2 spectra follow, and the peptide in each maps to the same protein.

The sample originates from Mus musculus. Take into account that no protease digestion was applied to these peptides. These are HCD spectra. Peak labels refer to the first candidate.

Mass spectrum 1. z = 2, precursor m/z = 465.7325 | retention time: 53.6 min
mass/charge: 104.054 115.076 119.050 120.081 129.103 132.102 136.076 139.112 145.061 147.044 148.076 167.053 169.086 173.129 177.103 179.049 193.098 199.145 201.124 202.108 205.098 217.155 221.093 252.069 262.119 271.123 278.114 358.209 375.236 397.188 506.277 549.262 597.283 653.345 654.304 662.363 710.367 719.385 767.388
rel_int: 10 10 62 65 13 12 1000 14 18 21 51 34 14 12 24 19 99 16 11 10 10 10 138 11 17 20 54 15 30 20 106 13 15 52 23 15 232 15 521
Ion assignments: 132.102: y1 +L; 375.236: y3 +RS; 506.277: y4 +M; 653.345: y5 +F; 710.367: y6 +G; 767.388: y7 +G; 221.093: b2 +YG; 278.114: b3 +G; 201.124: y2-H2O; 358.209: y3-NH3; 193.098: a2; 177.103: int. GF-CO; 205.098: int. GF; 262.119: int. GGF; 104.054: immonium M; 120.081: immonium F; 136.076: immonium Y
Assignment: YGGFMRSL
Reliability: 0.99

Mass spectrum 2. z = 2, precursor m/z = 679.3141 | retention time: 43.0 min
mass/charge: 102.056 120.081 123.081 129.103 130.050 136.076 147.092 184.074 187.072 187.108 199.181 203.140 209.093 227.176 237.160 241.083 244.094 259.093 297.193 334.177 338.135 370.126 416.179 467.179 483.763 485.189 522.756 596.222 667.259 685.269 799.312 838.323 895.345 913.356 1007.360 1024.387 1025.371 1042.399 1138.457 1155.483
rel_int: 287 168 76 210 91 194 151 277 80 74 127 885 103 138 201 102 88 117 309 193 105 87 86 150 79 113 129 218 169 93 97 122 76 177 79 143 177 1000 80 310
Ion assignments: 203.140: y2 +LA; 485.189: b4; 685.269: b6 +EA; 799.312: b7 +N; 913.356: b9 +GG; 1042.399: b10 +E; 1155.483: b11 +I; 209.093: b2-H2O; 338.135: b3-H2O; 467.179: b4-H2O; 596.222: b5-H2O; 667.259: b6-H2O; 838.323: b8-H2O; 895.345: b9-H2O; 1024.387: b10-H2O; 1025.371: b10-NH3; 1138.457: b11-NH3; 102.056: a1; 187.072: int. GE; 199.181: int. IL-CO; 227.176: int. IL; 241.083: int. EE-H2O; 244.094: int. GGE; 259.093: int. EE
Assignment: EPEEEANGGEILA
Reliability: 0.99

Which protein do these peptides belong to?
Proenkephalin-A (Penk, P22005).

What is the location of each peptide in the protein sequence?
EPEEEANGGEILA (121-133), YGGFMRSL (187-194).

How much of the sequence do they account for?
8% of the protein: 21 of 268 residues.